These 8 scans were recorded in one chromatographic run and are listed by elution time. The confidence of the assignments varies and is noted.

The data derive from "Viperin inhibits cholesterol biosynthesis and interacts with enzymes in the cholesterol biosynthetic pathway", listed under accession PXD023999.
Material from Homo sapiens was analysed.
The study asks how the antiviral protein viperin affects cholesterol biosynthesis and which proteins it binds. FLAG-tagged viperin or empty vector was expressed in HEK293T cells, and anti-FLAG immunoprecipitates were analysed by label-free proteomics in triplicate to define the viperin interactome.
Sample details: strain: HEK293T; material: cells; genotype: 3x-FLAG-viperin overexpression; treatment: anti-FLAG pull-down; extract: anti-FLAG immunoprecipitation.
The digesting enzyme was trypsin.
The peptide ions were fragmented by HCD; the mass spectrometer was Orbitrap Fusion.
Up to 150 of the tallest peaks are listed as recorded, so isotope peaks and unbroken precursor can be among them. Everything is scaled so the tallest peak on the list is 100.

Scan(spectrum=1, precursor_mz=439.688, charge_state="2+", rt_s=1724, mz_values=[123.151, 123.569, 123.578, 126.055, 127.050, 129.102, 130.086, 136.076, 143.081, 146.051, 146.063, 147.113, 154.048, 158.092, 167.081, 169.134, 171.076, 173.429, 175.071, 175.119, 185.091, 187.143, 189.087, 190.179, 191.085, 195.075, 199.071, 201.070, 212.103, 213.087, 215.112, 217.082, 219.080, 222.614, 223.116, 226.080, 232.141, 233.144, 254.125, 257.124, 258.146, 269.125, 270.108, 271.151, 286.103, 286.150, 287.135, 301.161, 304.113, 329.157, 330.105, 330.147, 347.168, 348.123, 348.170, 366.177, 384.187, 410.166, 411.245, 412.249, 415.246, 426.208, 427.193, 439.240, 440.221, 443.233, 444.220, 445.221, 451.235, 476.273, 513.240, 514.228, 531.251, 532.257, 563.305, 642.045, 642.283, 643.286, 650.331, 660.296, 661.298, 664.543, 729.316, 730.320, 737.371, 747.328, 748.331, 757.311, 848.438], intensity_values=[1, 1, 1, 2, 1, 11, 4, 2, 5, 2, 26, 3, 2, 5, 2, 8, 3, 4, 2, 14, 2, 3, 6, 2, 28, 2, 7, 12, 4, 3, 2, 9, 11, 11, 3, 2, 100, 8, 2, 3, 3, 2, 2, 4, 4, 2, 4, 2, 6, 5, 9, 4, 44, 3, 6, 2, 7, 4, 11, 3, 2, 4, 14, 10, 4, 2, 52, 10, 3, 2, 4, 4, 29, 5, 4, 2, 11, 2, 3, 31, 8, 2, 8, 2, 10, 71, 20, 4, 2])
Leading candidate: MSESPN[+0.9840]GR
Match probability: 0.99
Other contenders: none found
Backbone bonds with an ion: 7 of 7
Matched peaks: y2 (232.141), y7 (747.328), y4 (444.220), y3 (347.168), y6 (660.296), y5 (531.251), a2 (191.085), y7 M+1 (748.331), y1 (175.119), y4-NH3 (427.193), b2-H2O (201.070), b2 (219.080), y4²⁺ (222.614), y6-H2O (642.283), y4 M+1 (445.221), SE internal (217.082), y2 M+1 (233.144), y7-H2O (729.316), y6 M+1 (661.298), SE-H2O internal (199.071), SE-CO internal (189.087), y3 M+1 (348.170), SES internal (304.113), y3-H2O (329.157), y5 M+1 (532.257), y1-NH3 (158.092), y5-H2O (513.240), y4-H2O (426.208), SES-H2O internal (286.103), y5-NH3 (514.228), y5-H2O²⁺ (257.124), y4²⁺ M+1 (223.116), PN[+0.9840] internal (213.087), b3 (348.123), y2-NH3 (215.112), SP internal (185.091), y7-H2O M+1 (730.320), y6-H2O M+1 (643.286), PN[+0.9840]G internal (270.108), SP-H2O internal (167.081)

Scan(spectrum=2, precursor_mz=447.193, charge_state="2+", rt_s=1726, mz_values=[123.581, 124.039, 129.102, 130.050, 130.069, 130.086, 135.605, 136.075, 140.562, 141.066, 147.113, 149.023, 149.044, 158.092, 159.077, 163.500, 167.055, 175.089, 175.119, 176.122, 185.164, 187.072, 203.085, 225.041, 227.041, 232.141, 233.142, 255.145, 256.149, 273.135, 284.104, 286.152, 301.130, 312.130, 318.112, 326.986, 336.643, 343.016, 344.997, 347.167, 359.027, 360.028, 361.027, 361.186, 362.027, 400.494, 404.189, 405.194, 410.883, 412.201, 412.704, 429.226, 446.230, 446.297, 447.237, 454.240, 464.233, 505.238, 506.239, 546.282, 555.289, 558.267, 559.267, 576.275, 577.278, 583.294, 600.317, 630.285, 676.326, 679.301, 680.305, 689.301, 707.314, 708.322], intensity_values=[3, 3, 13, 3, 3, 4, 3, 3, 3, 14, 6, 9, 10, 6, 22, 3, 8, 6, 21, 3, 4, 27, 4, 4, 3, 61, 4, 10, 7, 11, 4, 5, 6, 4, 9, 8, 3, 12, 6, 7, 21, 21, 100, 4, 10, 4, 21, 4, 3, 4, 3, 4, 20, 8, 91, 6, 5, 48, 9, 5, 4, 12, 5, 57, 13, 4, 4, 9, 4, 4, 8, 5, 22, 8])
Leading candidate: GEMATGN[+0.9840]GR
Match probability: 0.99
Other contenders: none found
Backbone bonds with an ion: 7 of 8
Matched peaks: y2 (232.141), y6 (576.275), y5 (505.238), b2 (187.072), y7 (707.314), a2 (159.077), y1 (175.119), y4 (404.189), y6 M+1 (577.278), y6-H2O (558.267), y5 M+1 (506.239), b3 (318.112), y7 M+1 (708.322), y3 (347.167), MA-CO internal (175.089), y1-NH3 (158.092), y7-H2O (689.301), y6-H2O M+1 (559.267), y2 M+1 (233.142), y4 M+1 (405.194), MA internal (203.085), y1 M+1 (176.122)

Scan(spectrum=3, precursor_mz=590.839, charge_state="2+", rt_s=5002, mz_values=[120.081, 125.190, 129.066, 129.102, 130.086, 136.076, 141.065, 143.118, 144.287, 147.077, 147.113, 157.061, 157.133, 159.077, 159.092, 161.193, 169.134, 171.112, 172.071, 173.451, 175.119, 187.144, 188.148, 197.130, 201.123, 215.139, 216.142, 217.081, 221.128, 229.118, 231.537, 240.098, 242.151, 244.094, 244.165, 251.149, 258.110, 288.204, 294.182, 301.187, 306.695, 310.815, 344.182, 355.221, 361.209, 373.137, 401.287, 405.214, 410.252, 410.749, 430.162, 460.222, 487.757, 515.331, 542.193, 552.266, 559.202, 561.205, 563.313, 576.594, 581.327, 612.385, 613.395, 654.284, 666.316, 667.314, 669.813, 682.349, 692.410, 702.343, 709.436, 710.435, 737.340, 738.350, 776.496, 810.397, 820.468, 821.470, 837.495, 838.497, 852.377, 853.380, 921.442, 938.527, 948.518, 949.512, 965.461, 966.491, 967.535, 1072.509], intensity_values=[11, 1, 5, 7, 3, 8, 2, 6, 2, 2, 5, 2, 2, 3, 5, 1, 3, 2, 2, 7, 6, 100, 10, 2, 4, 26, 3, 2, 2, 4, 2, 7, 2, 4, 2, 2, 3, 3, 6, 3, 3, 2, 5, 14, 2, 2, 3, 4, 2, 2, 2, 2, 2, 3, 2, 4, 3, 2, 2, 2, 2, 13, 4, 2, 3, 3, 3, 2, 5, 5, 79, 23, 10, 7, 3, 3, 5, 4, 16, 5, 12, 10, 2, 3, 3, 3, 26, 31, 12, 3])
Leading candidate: TLEQPPNLLR
Match probability: 0.99
Other contenders: none found
Backbone bonds with an ion: 8 of 9; Termini: one end was not made by the enzyme
Matched peaks: a2 (187.144), y6 (709.436), b2 (215.139), y6 M+1 (710.435), y7 (837.495), y6²⁺ (355.221), y5 (612.385), a2 M+1 (188.148), EQ-H2O internal (240.098), y1 (175.119), y6-NH3 (692.410), y7-NH3 (820.468), b3 (344.182), y7 M+1 (838.497), y7-NH3 M+1 (821.470), b5-NH3 (552.266), y3 (401.287), b2 M+1 (216.142), y5²⁺ (306.695), EQ internal (258.110), y2 (288.204), y4 (515.331), b2-H2O (197.130)

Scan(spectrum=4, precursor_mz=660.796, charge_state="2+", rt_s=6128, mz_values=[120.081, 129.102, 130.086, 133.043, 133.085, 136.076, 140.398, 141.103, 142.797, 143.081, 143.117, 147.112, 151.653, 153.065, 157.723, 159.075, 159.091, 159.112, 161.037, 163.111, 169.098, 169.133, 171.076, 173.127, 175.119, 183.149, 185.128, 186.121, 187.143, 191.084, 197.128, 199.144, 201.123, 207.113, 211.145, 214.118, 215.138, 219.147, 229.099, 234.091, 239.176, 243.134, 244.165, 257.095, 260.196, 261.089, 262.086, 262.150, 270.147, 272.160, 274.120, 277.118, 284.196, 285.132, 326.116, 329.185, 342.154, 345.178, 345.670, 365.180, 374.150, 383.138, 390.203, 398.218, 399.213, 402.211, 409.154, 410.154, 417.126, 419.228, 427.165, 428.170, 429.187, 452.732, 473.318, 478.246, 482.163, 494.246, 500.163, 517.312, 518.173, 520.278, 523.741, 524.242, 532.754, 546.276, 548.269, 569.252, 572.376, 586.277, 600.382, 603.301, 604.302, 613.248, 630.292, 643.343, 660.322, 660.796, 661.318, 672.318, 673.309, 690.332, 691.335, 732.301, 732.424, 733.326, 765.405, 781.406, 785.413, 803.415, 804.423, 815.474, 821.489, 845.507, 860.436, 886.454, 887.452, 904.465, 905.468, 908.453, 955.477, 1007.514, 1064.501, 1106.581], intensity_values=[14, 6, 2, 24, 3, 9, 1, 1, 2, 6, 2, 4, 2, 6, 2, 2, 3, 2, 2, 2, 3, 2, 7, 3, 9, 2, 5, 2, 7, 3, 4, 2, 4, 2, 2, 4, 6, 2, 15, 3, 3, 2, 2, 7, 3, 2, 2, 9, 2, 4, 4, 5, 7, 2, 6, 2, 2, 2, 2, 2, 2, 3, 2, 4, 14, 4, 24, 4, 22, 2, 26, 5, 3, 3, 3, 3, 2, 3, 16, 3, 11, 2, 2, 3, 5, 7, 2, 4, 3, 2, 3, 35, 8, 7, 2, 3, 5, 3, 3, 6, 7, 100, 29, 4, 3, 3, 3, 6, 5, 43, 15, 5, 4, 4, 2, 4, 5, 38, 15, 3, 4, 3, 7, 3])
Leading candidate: C[+39.9949]IC[+57.0215]TLSGFHSR
Match probability: 0.75
Other contenders: none found
Matched peaks: y6 (690.332), y7 (803.415), y8 (904.465), y5 (603.301), y6 M+1 (691.335), imm C(cam) (133.043), b3 (417.126), b4-H2O (500.163), y8 M+1 (905.468), y7 M+1 (804.423), a2 (229.099), imm F (120.081), y3 (399.213), b4 (518.173), y1 (175.119), y2 (262.150), y5 M+1 (604.302), y6-NH3 (673.309), TL-CO internal (187.143), y9 (1064.501), y4 (546.276), b5-H2O (613.248), b2 (257.095), y6-H2O (672.318), TL internal (215.138), y7-H2O (785.413), y9²⁺ (532.754), LS internal (201.123), TL-H2O internal (197.128), y8-H2O (886.454), IC[+57.0215] internal (274.120), y7²⁺ (402.211), y9-NH3²⁺ (524.242), y8²⁺ (452.732), C[+57.0215]T-CO internal (234.091), parent²⁺ (660.796), LS-CO internal (173.127), SGFH internal (429.187), y9-H2O²⁺ (523.741), C[+57.0215]T internal (262.086), y6²⁺ (345.670), GFH internal (342.154), y5-NH3 (586.277)

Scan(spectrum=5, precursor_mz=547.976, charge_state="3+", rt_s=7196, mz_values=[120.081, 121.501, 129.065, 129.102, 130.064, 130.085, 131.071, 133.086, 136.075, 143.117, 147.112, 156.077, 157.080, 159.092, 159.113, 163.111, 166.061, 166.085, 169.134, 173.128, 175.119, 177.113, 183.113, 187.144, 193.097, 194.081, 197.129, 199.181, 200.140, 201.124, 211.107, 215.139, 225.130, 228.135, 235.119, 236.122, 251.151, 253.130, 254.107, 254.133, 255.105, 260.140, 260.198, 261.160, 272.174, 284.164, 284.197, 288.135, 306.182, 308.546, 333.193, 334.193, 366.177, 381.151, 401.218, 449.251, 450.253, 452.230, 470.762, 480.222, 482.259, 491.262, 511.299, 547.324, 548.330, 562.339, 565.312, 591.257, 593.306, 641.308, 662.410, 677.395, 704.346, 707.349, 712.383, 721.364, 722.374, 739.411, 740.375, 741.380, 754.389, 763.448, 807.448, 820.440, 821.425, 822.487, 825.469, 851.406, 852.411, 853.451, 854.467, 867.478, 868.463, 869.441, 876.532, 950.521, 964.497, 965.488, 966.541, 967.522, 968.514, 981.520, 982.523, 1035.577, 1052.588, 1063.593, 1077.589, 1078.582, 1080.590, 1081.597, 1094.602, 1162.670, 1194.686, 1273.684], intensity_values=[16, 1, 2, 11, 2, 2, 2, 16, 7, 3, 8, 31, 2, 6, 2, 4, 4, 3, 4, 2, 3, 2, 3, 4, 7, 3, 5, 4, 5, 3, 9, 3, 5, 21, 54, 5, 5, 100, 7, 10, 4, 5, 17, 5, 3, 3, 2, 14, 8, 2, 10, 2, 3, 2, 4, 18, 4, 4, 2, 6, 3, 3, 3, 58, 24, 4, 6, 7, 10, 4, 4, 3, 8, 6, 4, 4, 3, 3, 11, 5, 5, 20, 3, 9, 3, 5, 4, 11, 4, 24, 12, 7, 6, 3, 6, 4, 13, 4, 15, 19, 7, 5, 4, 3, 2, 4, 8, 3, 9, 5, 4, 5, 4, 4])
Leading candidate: VQVQDHLFLIPVPH
Match probability: 0.99
Other contenders: none found
Backbone bonds with an ion: 7 of 13; Termini: one end was not made by the enzyme
Matched peaks: y2 (253.130), y2-H2O (235.119), y1 (156.077), b2 (228.135), y4 (449.251), imm F (120.081), y2 M+1 (254.133), b9 (1080.590), b2-NH3 (211.107), b7 (820.440), VQDH internal (480.222), b6 (707.349), y2-H2O M+1 (236.122), y7 (822.487), y4²⁺ (225.130), b9 M+1 (1081.597), a2 (200.140), y5 (562.339), y4 M+1 (450.253), DHL internal (366.177), a9 (1052.588), QDH internal (381.151), y1 M+1 (157.080)

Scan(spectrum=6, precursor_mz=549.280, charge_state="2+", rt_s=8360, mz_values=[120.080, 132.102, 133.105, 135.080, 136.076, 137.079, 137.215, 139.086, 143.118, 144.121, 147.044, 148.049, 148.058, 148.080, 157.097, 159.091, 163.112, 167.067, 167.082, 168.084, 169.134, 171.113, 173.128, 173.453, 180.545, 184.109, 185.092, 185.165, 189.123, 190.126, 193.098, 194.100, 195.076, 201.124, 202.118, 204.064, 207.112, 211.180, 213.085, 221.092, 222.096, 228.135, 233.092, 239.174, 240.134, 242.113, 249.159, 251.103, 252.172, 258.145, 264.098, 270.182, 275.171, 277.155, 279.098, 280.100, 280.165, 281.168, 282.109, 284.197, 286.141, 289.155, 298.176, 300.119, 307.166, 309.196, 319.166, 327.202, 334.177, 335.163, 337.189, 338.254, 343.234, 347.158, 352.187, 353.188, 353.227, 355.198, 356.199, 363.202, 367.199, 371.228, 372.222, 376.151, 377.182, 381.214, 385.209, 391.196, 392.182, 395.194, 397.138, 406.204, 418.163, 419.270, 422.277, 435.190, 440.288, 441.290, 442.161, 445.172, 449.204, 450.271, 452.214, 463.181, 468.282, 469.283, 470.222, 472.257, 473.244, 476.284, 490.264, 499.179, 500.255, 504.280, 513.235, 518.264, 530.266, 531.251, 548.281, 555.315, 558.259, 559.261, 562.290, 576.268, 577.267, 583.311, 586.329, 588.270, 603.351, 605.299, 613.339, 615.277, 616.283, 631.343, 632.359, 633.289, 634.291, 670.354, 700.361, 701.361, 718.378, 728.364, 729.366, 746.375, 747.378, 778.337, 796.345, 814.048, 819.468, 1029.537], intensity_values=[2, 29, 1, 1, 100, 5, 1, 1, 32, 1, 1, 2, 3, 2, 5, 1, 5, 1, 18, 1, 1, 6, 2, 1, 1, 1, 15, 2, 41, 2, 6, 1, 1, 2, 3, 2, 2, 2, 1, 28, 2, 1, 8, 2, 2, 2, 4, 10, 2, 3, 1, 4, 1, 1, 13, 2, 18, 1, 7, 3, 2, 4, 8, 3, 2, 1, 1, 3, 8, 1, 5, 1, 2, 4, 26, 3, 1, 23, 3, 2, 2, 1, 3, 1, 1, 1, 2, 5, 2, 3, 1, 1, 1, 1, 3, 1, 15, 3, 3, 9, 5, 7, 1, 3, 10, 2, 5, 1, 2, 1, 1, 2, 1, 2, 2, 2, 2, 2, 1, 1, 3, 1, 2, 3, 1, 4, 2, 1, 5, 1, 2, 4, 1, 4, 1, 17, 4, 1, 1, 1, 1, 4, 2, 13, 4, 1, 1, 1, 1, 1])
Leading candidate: YDPSIGIYGL
Match probability: 0.99
Other contenders: none found
Backbone bonds with an ion: 8 of 9; Termini: one end was not made by the enzyme
Matched peaks: imm Y (136.076), y2 (189.123), y1 (132.102), YG internal (221.092), y3 (352.187), PSIG internal (355.198), PSI-H2O internal (280.165), PS-H2O internal (167.082), b6 (633.289), PS internal (185.092), b7 (746.375), b2 (279.098), a2 (251.103), PSIGI internal (468.282), b4-H2O (445.172), y3-H2O (334.177), PSI internal (298.176), DPS-H2O internal (282.109), y2-H2O (171.113), YG-CO internal (193.098), GIYG internal (391.196), PS-CO internal (157.097), imm Y M+1 (137.079), b6 M+1 (634.291), IY-CO internal (249.159), PSIGIY internal (631.343), b6-H2O (615.277), b7 M+1 (747.378), b7-H2O (728.364), b5 (576.268), IGI internal (284.197), b5-H2O (558.259), SIG internal (258.145), DPS internal (300.119), b4 (463.181), PSIG internal M+1 (356.199), y3 M+1 (353.188), SI internal (201.124), y2 M+1 (190.126), YG internal M+1 (222.096), PSIGI internal M+1 (469.283), SI-CO internal (173.128), b2 M+1 (280.100), b7-H2O M+1 (729.366), SIG-H2O internal (240.134), IY internal (277.155), b6-H2O M+1 (616.283), y8 (819.468), b5-H2O M+1 (559.261), SIGI internal (371.228), a7 (718.378), DP internal (213.085), b5 M+1 (577.267), y1 M+1 (133.105), a4 (435.190), b3 (376.151), YG-CO internal M+1 (194.100), PS-H2O internal M+1 (168.084), PSI-H2O internal M+1 (281.168)

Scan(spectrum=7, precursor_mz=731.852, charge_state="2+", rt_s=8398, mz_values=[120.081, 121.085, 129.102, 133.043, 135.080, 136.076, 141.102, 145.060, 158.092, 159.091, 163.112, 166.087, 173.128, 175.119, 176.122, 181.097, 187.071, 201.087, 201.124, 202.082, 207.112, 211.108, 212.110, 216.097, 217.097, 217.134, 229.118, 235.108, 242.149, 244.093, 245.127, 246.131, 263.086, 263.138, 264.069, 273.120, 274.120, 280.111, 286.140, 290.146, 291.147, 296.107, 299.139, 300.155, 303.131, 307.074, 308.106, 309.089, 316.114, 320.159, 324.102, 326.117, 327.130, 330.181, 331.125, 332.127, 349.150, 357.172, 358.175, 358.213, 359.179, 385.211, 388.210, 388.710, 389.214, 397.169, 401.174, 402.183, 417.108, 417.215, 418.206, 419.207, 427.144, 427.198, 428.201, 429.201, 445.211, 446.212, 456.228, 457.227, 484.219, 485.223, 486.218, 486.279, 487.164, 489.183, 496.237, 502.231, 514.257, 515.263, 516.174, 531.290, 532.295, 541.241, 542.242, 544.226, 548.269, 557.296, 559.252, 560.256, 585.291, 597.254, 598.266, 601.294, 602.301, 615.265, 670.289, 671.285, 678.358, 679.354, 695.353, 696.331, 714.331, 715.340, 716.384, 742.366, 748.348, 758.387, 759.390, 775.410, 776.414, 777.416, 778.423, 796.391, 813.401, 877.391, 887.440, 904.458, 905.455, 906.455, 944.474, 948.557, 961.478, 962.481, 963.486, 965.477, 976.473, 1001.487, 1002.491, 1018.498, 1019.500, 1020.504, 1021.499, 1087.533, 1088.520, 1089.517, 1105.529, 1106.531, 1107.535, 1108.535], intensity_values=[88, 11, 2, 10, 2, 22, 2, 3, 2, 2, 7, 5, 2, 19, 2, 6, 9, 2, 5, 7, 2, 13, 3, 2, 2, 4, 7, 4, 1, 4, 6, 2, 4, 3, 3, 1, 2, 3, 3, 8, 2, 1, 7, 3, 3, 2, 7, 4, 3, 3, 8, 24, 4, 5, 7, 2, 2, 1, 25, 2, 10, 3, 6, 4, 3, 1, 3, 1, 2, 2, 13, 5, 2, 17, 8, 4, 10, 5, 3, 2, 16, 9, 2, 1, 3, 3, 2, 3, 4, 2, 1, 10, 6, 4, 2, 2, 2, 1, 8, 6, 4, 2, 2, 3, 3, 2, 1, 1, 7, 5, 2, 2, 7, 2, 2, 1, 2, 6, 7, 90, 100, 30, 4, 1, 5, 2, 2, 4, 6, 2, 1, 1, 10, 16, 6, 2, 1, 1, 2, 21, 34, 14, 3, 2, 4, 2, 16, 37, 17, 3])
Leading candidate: IN[-17.0265]FSGGEPFLQDR
Match probability: 0.75
Other contenders: none found
Matched peaks: y6 (775.410), imm F (120.081), b3 (358.175), y9 (1018.498), y1 (175.119), b4-H2O (427.198), y10 (1105.529), b5-H2O (484.219), b2 (211.108), y3 (418.206), imm F M+1 (121.085), y8 (961.478), b4 (445.211), b3 M+1 (359.179), y4 (531.290), b5-H2O M+1 (485.223), GE internal (187.071), b6 (559.252), b4-H2O M+1 (428.201), y2 (290.146), y5 (678.358), SGG internal (202.082), SGGE internal (331.125), y6-NH3 (758.387), PF internal (245.127), y4 M+1 (532.295), y6²⁺ (388.210), b4 M+1 (446.212), a3 (330.181), y3 M+1 (419.207), y6²⁺ M+1 (388.710), PF-CO internal (217.134), FS internal (235.108), QD internal (244.093), y7 (904.458), b4-H2O M+2 (429.201), b6-H2O (541.241), b5 (502.231), y6²⁺ M+2 (389.214), b2 M+1 (212.110), SG internal (145.060), y1 M+1 (176.122), b6-H2O M+1 (542.242), FS-H2O internal (217.097), FS-CO internal (207.112), PF internal M+1 (246.131), QD-CO internal (216.097), FSGG internal (349.150), PFL internal (358.213), y1-NH3 (158.092), y2 M+1 (291.147), a4 (417.215), N[-17.0265]FS internal (332.127), y2-NH3 (273.120), LQ internal (242.149), b7-H2O (670.289)

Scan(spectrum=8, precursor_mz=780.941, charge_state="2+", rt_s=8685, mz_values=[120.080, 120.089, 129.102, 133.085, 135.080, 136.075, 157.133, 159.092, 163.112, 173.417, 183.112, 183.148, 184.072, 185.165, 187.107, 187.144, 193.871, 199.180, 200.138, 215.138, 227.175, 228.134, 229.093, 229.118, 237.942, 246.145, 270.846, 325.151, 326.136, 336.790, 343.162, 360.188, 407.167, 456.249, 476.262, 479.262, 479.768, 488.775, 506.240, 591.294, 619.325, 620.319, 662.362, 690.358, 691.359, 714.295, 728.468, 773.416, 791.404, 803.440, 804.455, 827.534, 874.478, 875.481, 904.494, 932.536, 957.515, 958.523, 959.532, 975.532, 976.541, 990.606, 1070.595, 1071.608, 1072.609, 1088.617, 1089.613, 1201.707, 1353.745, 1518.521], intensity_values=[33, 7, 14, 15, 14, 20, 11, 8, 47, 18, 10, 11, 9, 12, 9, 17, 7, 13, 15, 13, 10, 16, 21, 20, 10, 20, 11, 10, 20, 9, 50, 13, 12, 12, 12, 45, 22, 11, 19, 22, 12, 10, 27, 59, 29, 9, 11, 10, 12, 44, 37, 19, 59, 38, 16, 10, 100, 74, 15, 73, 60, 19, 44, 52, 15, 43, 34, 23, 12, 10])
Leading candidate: AIGPHDVLATLLNNL
Match probability: 0.99
Other contenders: none found
Backbone bonds with an ion: 9 of 14; Termini: one end was not made by the enzyme
Matched peaks: b10-H2O (957.515), b10-H2O M+1 (958.523), b10 (975.532), b10 M+1 (976.541), b9 (874.478), b7 (690.358), b11-H2O M+1 (1071.608), y3-NH3 (343.162), b10-H2O²⁺ (479.262), b11-H2O (1070.595), b8 (803.440), b11 (1088.617), b9 M+1 (875.481), b11 M+1 (1089.613), b7 M+1 (691.359), a7 (662.362), b12 (1201.707), b6 (591.294), b10-H2O²⁺ M+1 (479.768), NN internal (229.093), y2-NH3 (229.118), y2 (246.145), TL-CO internal (187.144), y2-H2O (228.134), b11-H2O M+2 (1072.609), b10-H2O M+2 (959.532), LL-CO internal (199.180), TL internal (215.138), y3 (360.188), GPHD internal (407.167), b5 (476.262), y4-NH3 (456.249), a2 (157.133), LL internal (227.175)